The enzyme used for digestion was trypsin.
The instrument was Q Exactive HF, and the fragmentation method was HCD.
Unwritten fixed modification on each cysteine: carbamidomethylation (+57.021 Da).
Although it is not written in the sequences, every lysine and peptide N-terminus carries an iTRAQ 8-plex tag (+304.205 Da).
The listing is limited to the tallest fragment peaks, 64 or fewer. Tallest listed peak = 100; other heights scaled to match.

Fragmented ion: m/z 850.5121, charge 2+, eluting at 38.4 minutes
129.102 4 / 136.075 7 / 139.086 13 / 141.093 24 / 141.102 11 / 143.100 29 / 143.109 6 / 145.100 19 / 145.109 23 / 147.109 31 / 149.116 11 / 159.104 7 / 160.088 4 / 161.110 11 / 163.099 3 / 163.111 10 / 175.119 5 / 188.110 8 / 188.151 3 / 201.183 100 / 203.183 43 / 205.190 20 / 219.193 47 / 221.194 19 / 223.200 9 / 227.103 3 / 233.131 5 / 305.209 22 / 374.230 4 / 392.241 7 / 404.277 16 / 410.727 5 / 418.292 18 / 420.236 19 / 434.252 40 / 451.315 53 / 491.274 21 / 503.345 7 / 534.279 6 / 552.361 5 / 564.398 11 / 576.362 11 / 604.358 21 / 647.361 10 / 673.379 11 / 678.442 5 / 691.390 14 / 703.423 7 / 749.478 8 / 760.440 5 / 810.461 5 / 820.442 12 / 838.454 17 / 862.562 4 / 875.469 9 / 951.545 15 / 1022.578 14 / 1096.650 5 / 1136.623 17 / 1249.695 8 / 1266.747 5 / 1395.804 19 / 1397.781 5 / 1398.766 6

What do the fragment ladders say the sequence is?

For precursor m/z 850.5121 and charge 2+: neutral mass 1699.010 Da.

y series, read from the C-terminus, beginning at water plus a proton (19.018):
y1 451.315: +432.297 = K(+304.21)
y2 564.398: +113.083 = L/I
y3 678.442: +114.044 = N
y4 749.478: +71.036 = A
y5 862.562: +113.084 = L/I
y7 1096.650: +234.088 = a mass that would fit A + Y, or F + S
End of the y ladder to MH+: 603.37 = a mass that would fit L/I + W, after taking off the terminal +304.21

We read the b series from the N-terminus, starting from a proton (1.007):
b1 434.252: +433.245 = E with the terminal +304.21
b2 491.274: +57.022 = G
b3 604.358: +113.084 = L/I
b4 691.390: +87.032 = S
b5 838.454: +147.064 = F
b6 951.545: +113.091 = L/I
b7 1022.578: +71.033 = A
b8 1136.623: +114.045 = N
b9 1249.695: +113.072 = L/I
Subtracting water and the last b ion from MH+: 432.31 = K(+304.21)

The sequence assigned to this spectrum is EGLSFLANIK, and its computed mass is 1699.013 Da. The mass differences alone cannot distinguish L from I.

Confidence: high, 99%
Peak labels: tag ion (305.21); b1 (434.25); y1 (451.32); b2 (491.27); y2 (564.40); a3 (576.36); b3 (604.36); b4-H2O (673.38); y3 (678.44); b4 (691.39); y4 (749.48); a5 (810.46); b5-H2O (820.44); b5 (838.45); y5 (862.56); b6 (951.55); b7 (1022.58); y7 (1096.65); b8 (1136.62); b9 (1249.70)